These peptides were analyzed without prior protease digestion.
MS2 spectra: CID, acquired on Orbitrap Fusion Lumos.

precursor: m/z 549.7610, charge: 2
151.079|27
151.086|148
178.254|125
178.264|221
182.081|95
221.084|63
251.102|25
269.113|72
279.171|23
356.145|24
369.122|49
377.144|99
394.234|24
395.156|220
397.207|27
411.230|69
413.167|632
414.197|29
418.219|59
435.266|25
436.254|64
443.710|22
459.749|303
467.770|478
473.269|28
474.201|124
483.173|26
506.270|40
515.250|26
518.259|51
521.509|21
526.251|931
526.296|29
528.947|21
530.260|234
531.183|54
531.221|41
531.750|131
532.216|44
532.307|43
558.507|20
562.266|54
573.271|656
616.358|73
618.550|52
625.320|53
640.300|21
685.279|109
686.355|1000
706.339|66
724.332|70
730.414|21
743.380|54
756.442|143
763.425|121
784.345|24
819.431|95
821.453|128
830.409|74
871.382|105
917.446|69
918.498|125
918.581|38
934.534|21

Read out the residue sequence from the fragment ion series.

The precursor, m/z 549.7610 with charge state 2+, has neutral mass 1097.507 Da.

Here is the y series, read from the C-terminus and starting from water plus a proton (19.018):
y1 182.081: +163.063 = Y
y2 269.113: +87.032 = S
y3 356.145: +87.032 = S
y4 413.167: +57.022 = G
y5 526.251: +113.084 = L/I
y6 625.320: +99.069 = V
From the last y ion to the intact peptide (MH+): 473.19 = a stretch that the mass alone does not identify

b series read N-terminus first; origin at a proton (1.007):
b? 474.201: +473.194 = a stretch that the mass alone does not identify
b? 573.271: +99.070 = V
b? 686.355: +113.084 = L/I
b? 743.380: +57.025 = G
b? 830.409: +87.029 = S
b? 917.446: +87.037 = S
Beyond the last b ion, up to the whole peptide (MH+, less water): 163.06 = Y

The steps fix [473.194]VLGSSY, where a mass stands for residues that they leave open. Leu and Ile weigh the same, so both are written L.

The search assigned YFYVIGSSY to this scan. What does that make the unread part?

473.194 Da is YFY, whose residues add up to 473.195.
Whole peptide: calculated 1097.507 Da, measured 1097.507.

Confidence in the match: 0.99
What each peak is:
mz,ion
182.081,y1+
269.113,y2+
356.145,y3+
413.167,y4+
526.251,y5+
625.320,y6+
474.201,b3+
573.271,b4+
686.355,b5+
743.380,b6+
830.409,b7+
917.446,b8+
251.102,y2-H2O+
395.156,y4-H2O+